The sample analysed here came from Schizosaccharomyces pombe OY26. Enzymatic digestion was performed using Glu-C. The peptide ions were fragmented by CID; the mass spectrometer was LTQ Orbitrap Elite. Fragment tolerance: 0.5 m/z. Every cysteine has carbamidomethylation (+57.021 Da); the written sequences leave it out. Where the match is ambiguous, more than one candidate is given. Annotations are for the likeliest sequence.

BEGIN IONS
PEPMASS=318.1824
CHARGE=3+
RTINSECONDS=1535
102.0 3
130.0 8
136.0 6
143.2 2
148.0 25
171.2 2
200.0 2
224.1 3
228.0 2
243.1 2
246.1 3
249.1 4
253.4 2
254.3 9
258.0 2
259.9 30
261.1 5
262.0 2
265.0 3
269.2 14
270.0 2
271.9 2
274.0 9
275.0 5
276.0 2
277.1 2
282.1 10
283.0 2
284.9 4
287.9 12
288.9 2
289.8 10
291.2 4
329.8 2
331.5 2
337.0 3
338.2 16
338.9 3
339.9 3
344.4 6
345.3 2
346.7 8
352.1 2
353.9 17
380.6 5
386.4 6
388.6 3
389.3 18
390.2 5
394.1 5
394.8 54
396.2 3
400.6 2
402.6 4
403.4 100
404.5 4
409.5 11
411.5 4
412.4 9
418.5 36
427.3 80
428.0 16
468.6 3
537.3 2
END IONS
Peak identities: [(148.0, "y1+"), (427.3, "y7++"), (289.8, "b5++"), (403.4, "b7++"), (269.2, "b7+++"), (130.0, "y1-H2O+")]
Match: VGKRHNLE, probability 98%
Calculated monoisotopic mass: 951.5250 Da | Explained intensity: 38% | Bonds covered: 3 of 7 | From protein: Valine--tRNA ligase (vas2, O75005) | Organism: Schizosaccharomyces pombe